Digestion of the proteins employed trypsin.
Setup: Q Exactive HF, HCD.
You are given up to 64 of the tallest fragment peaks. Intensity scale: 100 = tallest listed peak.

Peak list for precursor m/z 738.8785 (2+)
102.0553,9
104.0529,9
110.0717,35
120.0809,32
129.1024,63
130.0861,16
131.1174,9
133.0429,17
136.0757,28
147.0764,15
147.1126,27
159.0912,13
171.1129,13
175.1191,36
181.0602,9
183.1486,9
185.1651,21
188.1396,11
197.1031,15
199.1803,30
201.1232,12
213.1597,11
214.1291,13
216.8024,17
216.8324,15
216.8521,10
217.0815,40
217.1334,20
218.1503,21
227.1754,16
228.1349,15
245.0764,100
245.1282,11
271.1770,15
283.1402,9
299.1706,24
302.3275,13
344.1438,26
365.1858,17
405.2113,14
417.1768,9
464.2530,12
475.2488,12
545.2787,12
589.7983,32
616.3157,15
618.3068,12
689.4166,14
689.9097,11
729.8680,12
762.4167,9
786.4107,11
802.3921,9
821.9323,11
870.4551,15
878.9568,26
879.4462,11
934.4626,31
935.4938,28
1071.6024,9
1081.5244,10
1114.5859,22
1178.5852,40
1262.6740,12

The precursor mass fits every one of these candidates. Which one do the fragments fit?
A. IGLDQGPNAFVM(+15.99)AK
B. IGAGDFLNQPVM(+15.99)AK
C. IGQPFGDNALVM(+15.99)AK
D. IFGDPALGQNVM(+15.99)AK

Answer: C

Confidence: confident
Assigned peaks: 129.1024 -> y1-H2O | 1178.5852 -> y11 | 120.0809 -> immonium F | 589.7983 -> y11++ | 934.4626 -> y9 | 147.1126 -> y1 | 299.1706 -> b3 | 1114.5859 -> y11-CH4SO | 218.1503 -> y2 | 365.1858 -> y3 | 130.0861 -> y1-NH3 | 271.1770 -> a3 | 171.1129 -> b2 | 201.1232 -> y2-NH3 | 729.8680 -> p-H2O++ | 464.2530 -> y4 | 1081.5244 -> y10 | 104.0529 -> immonium M | 762.4167 -> y7 | 417.1768 -> int PFGD | 283.1402 -> int GQP